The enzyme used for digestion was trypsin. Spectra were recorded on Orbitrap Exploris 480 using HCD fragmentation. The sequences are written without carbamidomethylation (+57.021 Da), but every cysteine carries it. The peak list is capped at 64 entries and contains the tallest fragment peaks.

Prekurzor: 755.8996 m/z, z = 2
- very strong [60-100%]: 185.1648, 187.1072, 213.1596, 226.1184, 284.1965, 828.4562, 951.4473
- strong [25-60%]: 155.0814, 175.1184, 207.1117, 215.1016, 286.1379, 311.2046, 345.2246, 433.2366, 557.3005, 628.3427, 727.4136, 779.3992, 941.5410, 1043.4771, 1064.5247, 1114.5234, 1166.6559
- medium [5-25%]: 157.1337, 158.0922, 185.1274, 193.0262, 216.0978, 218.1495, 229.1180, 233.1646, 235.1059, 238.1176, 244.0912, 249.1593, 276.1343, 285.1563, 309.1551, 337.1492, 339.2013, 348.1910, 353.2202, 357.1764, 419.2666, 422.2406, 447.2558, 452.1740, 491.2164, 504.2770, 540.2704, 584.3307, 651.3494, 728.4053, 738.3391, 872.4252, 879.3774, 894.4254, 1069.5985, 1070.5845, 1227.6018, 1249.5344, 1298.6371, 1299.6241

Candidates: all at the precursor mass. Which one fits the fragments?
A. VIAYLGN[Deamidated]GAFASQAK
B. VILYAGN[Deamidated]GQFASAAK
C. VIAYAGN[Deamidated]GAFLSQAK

(A)
Matched b and y fragment ions: 13 for A, 8 for B and 8 for C.

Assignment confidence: high
Matched peaks: y_2 at 218.1495, y_4 at 433.2366, y_5 at 504.2770, y_6 at 651.3494, y_8 at 779.3992, y_9 at 894.4254, y_10 at 951.4473, y_11 at 1064.5247, y_12 at 1227.6018, y_13 at 1298.6371, b_2 at 213.1596, b_3 at 284.1965, b_4 at 447.2558, a_2 at 185.1648, a_4 at 419.2666, N[Deamidated]GA internal at 244.0912, GAF internal at 276.1343, LGN[Deamidated] internal at 286.1379, IAY internal at 348.1910